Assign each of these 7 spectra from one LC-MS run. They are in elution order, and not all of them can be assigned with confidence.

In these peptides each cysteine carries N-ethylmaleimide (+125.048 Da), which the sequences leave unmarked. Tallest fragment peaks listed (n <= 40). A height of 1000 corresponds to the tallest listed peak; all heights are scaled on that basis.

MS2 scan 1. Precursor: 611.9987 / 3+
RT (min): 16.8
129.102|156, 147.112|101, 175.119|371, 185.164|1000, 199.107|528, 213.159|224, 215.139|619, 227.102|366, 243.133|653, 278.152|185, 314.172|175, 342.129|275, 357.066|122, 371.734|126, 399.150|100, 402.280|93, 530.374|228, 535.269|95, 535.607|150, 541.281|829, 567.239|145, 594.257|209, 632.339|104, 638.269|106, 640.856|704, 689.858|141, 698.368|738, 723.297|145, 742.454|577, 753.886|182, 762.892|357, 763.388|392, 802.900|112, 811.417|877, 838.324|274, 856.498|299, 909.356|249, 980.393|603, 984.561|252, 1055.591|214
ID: VIPEDGPAAQNPDKVKR (99%)
Modified residues: none
Precursor mass error: -0.1 ppm
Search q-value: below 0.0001
Observed mass: 1832.974 Da
Peak annotations:
y1 +R 175.12
y3 +VK 402.28
y4 +K 530.37
y6 +PD 742.45
y6++ 371.73
y7 +N 856.50
y8 +Q 984.56
y9 +A 1055.59
y12++ +GPA 640.86
y13++ +D 698.37
y14++ +E 762.89
y15++ +P 811.42
y15+++ 541.28
b2 +VI 213.16
y12-NH3++ 632.34
y13-NH3++ 689.86
y14-H2O++ 753.89
y15-NH3++ 802.90
a2 185.16
internal PE-CO 199.11
internal PE 227.10
internal PED 342.13
internal PEDG 399.15
internal PEDGPA 567.24
y14++ M+1 763.39

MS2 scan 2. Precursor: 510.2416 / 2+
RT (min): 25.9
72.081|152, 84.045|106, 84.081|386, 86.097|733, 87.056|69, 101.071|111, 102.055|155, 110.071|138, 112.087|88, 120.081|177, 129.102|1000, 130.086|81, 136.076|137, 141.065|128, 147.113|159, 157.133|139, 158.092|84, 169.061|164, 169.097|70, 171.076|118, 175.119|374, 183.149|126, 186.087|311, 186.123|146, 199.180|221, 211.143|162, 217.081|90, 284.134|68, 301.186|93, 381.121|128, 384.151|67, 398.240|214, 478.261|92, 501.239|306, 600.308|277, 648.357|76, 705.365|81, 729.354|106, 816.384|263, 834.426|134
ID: unidentified
Observed mass: 1018.469 Da

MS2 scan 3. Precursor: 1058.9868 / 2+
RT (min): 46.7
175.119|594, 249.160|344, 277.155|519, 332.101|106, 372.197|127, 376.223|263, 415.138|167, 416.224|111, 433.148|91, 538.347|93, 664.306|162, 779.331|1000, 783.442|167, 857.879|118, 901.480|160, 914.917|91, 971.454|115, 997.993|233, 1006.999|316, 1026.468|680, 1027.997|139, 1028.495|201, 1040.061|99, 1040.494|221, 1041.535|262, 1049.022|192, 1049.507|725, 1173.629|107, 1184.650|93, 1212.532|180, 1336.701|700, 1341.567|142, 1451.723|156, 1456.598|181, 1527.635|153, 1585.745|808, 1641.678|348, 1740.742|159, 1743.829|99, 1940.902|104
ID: unassigned
Observed mass: 2115.959 Da

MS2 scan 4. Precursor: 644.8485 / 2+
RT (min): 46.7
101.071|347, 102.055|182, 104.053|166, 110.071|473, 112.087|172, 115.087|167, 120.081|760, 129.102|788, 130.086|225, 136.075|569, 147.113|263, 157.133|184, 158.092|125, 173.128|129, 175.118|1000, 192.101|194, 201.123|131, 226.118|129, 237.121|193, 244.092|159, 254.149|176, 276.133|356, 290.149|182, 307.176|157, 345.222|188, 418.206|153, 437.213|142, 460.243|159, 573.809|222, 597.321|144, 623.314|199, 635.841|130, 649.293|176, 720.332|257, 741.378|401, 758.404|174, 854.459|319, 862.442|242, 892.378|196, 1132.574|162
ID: AAFQLGSPWRR (90%)
Modified residues: none
Precursor mass error: -0.9 ppm
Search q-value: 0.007
Organism: Rattus norvegicus
Observed mass: 1287.682 Da
Peak annotations:
y1 +R 175.12
y6 758.40
y9++ +FQL 573.81
b3 +AAF 290.15
b4 +Q 418.21
y1-NH3 158.09
y4-NH3 597.32
y6-NH3 741.38
y7-NH3 854.46
a2 115.09
precursor-H2O++ 635.84
immonium Q 101.07
immonium R-NH3 112.09
immonium F 120.08

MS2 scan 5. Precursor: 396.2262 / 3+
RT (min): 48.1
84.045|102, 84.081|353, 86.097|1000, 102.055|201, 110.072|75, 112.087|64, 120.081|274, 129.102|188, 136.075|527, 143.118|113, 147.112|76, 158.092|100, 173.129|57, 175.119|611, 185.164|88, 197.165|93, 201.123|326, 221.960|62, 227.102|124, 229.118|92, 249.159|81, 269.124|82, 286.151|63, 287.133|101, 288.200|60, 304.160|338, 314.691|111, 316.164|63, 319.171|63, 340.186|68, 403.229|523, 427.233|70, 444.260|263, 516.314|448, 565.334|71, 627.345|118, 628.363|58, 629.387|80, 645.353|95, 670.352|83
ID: unidentified
Observed mass: 1185.657 Da

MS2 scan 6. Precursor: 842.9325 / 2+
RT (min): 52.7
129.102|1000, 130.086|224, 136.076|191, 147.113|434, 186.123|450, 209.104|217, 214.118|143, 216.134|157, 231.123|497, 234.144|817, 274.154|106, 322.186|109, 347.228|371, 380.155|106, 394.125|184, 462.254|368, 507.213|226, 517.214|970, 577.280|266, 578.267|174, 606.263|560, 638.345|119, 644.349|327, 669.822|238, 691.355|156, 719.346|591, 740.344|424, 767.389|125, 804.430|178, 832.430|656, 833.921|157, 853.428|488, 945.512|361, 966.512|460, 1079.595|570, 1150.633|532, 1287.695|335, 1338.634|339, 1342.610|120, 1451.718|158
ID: GLEWIANIYYDLSK (75%)
Observed mass: 1683.850 Da
Peak annotations:
y1 +K 147.11
y2 +S 234.14
y3 +L 347.23
y4 +D 462.25
b11 1338.63
b12 +L 1451.72
y1-H2O 129.10
y1-NH3 130.09
y2-H2O 216.13
precursor-H2O++ 833.92
immonium Y 136.08

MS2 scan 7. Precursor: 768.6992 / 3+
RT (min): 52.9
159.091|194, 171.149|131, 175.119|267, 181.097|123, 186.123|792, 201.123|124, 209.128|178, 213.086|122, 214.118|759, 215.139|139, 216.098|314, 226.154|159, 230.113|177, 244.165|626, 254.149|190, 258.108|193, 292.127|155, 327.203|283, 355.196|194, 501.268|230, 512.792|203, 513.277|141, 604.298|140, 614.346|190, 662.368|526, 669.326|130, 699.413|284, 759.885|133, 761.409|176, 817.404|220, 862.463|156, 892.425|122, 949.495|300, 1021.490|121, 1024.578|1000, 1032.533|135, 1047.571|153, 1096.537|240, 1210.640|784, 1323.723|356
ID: no confident match
Observed mass: 2303.076 Da

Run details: Source organism: Rattus norvegicus. Study of how hyperglycemia affects heart sensitivity to ischemia-reperfusion. Isolated rat hearts were perfused ex vivo with normoglycemic or hyperglycemic Krebs-Henseleit buffer and submitted to ischemia-reperfusion, and cardiac mitochondria were analysed by label-free shotgun proteomics. Recorded for this sample: material: cardiac mitochondria; treatment: ex vivo ischemia-reperfusion; medium: hyperglycemic Krebs-Henseleit buffer. Enzyme used for proteolysis: trypsin. The spectra were recorded on Q Exactive HF.